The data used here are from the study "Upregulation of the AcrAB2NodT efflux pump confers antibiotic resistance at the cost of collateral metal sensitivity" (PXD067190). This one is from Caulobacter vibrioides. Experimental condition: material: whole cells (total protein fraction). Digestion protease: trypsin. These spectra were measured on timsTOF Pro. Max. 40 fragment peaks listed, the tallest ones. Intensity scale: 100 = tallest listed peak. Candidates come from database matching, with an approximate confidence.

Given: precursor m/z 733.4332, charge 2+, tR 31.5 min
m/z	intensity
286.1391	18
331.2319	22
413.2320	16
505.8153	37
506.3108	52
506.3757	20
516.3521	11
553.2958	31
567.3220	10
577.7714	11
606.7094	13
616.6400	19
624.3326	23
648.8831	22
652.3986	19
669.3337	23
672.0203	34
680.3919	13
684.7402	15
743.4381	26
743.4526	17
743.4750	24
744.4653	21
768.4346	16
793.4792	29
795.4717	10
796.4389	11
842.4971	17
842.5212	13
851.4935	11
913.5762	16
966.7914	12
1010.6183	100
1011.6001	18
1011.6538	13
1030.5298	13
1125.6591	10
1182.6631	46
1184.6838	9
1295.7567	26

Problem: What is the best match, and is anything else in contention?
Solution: GLLGDPAVLDAILAK
Probability: 99%

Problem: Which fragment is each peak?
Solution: 286.14 internal LGD; 331.23 y3+; 505.82 y10++; 553.30 b6+; 624.33 b7+; 743.48 y7+; 842.52 y8+; 913.58 y9+; 1010.62 y10+; 1125.66 y11+; 1182.66 y12+; 1295.76 y13+

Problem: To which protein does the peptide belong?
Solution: Tryptophan--tRNA ligase (trpS, Q9AC05), residues 305 to 319.